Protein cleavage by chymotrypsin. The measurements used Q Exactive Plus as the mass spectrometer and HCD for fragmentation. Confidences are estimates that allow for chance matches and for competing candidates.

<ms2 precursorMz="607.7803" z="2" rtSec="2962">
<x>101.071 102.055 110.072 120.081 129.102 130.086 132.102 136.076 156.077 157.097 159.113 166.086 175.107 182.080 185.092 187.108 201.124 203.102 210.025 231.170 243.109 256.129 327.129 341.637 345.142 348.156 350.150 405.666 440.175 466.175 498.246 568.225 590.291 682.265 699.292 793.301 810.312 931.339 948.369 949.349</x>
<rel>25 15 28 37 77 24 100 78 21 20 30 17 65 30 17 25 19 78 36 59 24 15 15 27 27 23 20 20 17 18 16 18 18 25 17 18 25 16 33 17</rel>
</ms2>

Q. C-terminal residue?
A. Leucine or isoleucine [L/I].

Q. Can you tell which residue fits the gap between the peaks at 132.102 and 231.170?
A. Gap: 99.068 | Match: valine (V) | Residue mass: 99.068

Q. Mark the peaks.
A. imm Q 101.071; y1+ 132.102; imm Y 136.076; int. SV-CO 159.113; a2+ 175.107; b2-H2O+ 185.092; int. SV 187.108; b2+ 203.102; y2+ 231.170; int. NQ 243.109; b3-H2O+ 348.156; b5+ 568.225; b6+ 682.265; b7-NH3+ 793.301

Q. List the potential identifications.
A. TTYSDNQSSVL (prob. 99%)

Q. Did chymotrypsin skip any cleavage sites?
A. Yes: after Y3 (1 in all).

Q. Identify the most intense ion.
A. m/z 132.102 represents y1+, namely the last residue (L), charge 1+.

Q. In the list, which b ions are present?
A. b2, b5 and b6.